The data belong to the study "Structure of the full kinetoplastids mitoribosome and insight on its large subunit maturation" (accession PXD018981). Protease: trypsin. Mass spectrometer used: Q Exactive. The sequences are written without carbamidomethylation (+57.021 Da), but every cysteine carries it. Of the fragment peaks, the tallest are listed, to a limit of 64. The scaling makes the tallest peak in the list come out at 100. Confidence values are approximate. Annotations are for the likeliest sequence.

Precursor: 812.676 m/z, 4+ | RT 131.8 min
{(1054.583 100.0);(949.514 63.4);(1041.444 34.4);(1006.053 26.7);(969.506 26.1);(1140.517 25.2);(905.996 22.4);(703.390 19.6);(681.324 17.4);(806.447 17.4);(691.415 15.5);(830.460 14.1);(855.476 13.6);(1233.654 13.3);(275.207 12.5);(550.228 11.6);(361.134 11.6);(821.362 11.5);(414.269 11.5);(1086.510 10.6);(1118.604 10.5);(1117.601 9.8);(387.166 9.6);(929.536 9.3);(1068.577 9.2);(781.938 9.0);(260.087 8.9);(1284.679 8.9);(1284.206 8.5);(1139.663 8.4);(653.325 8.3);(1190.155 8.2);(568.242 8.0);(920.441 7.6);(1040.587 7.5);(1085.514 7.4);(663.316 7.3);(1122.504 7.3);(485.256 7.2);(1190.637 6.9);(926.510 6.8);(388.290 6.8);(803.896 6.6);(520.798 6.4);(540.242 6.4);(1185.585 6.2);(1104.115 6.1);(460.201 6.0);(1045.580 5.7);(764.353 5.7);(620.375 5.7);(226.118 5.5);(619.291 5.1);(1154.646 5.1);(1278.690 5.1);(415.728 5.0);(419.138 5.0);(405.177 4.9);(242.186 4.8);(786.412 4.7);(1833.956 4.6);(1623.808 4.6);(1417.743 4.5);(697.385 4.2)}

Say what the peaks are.
275.207 y2, 388.290 y3, 620.375 y5, 691.415 y6, 806.447 y7, 969.506 y8, 485.256 y8++, 1068.577 y9, 781.938 y14++, 855.476 y15++, 905.996 y16++, 949.514 y17++, 1006.053 y18++, 1054.583 y19++, 703.390 y19+++, 1104.115 y20++, 1190.155 y22++, 1233.654 y23++, 405.177 b4, 568.242 b5, 681.324 b6, 1041.444 b10, 1140.517 b11, 1045.580 y19-H2O++, 387.166 b4-H2O, 550.228 b5-H2O, 663.316 b6-H2O, 764.353 b7-H2O, 1122.504 b11-H2O, 540.242 a5, 653.325 a6, 242.186 internal LK, 260.087 internal SGD, 361.134 internal TSGD

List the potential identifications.
1) YGPSYITSGDVPLSTFGRAPIVYDATMLKK, 0.99

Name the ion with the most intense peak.
m/z 1054.583 is labelled y19++, which refers to the last 19 residues (PLSTFGRAPIVYDATMLKK), charge 2+.